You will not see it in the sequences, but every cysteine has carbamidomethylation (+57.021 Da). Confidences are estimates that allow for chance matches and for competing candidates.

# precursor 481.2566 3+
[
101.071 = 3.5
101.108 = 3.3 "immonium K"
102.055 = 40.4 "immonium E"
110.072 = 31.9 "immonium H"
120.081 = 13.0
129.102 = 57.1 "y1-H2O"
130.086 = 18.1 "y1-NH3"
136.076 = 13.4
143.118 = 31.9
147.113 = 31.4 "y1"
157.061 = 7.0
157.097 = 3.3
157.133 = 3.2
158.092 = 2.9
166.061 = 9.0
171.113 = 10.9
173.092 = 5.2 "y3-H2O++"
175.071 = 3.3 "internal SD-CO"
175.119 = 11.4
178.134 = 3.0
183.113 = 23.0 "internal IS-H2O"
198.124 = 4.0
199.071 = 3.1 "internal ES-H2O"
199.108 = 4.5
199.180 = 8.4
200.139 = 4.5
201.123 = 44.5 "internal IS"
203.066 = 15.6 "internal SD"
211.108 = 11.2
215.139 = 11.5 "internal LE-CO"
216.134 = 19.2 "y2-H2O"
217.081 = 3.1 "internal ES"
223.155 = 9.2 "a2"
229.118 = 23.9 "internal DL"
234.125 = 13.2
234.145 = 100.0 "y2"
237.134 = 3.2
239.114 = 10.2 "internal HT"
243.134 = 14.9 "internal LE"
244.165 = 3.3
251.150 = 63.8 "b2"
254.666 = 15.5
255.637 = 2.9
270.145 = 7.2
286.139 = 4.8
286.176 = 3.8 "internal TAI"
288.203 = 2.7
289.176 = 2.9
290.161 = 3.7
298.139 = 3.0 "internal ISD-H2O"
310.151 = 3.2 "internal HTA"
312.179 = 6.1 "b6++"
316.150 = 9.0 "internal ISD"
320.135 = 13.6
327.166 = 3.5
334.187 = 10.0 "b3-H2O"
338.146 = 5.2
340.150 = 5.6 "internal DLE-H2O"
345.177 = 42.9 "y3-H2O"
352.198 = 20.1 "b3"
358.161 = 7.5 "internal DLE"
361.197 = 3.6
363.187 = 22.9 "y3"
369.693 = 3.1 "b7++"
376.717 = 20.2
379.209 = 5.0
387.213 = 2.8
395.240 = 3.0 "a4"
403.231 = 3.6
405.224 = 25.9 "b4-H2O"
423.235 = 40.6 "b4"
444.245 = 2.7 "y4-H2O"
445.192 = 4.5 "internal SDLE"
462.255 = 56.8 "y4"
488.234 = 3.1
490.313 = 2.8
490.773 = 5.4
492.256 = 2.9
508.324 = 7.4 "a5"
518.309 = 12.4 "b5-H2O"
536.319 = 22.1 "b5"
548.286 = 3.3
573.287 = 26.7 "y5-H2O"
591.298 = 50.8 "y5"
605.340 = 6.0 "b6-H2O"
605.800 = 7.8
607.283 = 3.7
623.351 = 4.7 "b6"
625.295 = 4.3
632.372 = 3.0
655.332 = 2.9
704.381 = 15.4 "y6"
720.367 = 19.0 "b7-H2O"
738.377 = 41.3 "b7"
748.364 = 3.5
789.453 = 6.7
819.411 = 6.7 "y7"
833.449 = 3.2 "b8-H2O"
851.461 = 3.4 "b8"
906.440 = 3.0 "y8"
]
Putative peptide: LHTAISDLEVESK, 0.99
Mods: none | Molecular formula: C62H104N16O23 | Backbone bonds with an ion: 11 of 12 | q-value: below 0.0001 | Protein's organism: Aliivibrio salmonicida | Residues whose order the peaks leave open: L1-H2

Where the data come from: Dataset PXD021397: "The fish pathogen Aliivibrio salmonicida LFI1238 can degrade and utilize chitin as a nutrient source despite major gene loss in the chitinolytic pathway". The sample material stems from Aliivibrio salmonicida LFI1238. Recorded for this sample: strain: LFI1238; medium: minimal medium with 1% beta-chitin as sole carbon source; time: mid-exponential phase. Proteolysis: trypsin. How were the spectra acquired? On Q Exactive, using HCD.